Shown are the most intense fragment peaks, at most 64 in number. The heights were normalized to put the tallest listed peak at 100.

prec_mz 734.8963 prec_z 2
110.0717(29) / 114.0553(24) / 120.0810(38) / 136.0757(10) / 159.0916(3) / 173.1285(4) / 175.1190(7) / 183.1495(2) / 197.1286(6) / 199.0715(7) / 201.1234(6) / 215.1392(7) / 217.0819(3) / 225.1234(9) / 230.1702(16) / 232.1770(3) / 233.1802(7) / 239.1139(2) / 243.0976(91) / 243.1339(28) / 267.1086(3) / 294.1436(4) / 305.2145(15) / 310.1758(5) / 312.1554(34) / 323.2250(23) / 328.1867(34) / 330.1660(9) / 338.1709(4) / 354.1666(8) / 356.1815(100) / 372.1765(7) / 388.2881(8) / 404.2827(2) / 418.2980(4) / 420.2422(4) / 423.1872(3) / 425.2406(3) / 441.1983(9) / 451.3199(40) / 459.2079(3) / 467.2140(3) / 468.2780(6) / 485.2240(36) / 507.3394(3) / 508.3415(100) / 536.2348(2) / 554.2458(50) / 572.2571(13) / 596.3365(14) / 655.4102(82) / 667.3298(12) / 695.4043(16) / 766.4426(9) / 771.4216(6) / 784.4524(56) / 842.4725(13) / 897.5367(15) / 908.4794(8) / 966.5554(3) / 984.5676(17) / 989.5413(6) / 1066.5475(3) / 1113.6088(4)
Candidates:
- (+42.01)-AELESLEFGK(+304.21) (confidence 99%)
Modified residues: acetylation on the N-terminus and a TMTpro tag on K10 | Molecular formula: C60[13C]7H106N12[15N]2O22 | Theoretical neutral mass: 1467.7782 Da | Intensity explained: 79% | Backbone bonds with an ion: 9 of 9 | From protein: Unconventional myosin-Id (MYO1D, A0A9F2QXW4) | Protein positions: 2-11 | Organism: Python bivittatus | Neutral mass: 1467.778 Da | Residues the ladder does not order: none
Fragment ions:
451.3199,y1
508.3415,y2
655.4102,y3
784.4524,y4
897.5367,y5
984.5676,y6
1113.6088,y7
114.0553,b1
243.0976,b2
356.1815,b3
485.2240,b4
572.2571,b5
766.4426,y4-H2O
966.5554,y6-H2O
338.1709,b3-H2O
467.2140,b4-H2O
554.2458,b5-H2O
667.3298,b6-H2O
328.1867,a3
173.1285,internal SL-CO
199.0715,internal ES-H2O
201.1234,internal SL
215.1392,internal EL-CO
217.0819,internal ES
225.1234,internal EL-H2O
243.1339,internal EL
312.1554,internal LES-H2O
330.1660,internal LES
354.1666,internal ELE-H2O
372.1765,internal ELE
459.2079,internal ELES
120.0810,imm(F)
305.2145,tag ion

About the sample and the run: The origin of the sample is Python bivittatus. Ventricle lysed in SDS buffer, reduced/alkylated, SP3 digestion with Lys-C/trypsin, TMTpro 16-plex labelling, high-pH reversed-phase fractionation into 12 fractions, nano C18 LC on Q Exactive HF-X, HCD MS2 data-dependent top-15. The sample: material: heart ventricle tissue; mixed: pooled feeding timepoints (TMT multiplex). The sample was digested using trypsin. The peptides were measured on Q Exactive HF-X. Fragment m/z values are singly charged equivalents where a charge could be assigned, and as recorded otherwise.